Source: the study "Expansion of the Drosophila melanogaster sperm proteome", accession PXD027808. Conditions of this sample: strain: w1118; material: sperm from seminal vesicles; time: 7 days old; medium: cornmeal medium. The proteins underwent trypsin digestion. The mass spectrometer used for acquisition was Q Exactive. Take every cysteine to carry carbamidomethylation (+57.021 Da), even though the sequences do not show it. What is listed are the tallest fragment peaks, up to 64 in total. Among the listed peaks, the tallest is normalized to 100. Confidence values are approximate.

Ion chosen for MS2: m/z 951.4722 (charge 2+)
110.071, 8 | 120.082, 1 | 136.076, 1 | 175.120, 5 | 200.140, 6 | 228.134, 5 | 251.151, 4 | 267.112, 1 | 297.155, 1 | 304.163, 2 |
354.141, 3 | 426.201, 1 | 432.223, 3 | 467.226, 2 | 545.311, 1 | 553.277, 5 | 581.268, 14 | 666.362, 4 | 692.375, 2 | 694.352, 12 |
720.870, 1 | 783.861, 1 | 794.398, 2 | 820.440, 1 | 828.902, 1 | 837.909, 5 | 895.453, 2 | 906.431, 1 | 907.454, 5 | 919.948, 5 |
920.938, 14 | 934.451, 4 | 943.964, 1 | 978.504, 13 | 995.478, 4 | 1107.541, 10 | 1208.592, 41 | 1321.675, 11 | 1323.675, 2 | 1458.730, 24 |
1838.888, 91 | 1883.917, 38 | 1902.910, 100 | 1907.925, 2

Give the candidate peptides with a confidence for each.
  NLSEHLTEASQFLQER | high, 99%

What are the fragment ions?
110.071: imm(H), 120.082: imm(F), 175.120: y1, 200.140: a2, 228.134: b2, 297.155: b3-H2O, 304.163: y2, 354.141: int(SEH), 426.201: b4-H2O, 432.223: y3, 467.226: int(LSEH), 545.311: y4, 553.277: a5, 581.268: b5, 666.362: a6, 692.375: y5, 694.352: b6, 720.870: y12-H2O 2+, 794.398: y13 2+, 820.440: y6, 828.902: y14-H2O 2+, 837.909: y14 2+, 906.431: b8-H2O, 907.454: y7, 978.504: y8, 995.478: b9, 1107.541: y9, 1208.592: y10, 1321.675: y11, 1458.730: y12

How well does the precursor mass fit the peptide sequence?
m/z (calc) = 951.4712; error = +1.0 ppm.

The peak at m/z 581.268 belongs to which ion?
That's b5 at m/z 581.268, in other words the first 5 residues (NLSEH), charge 1+.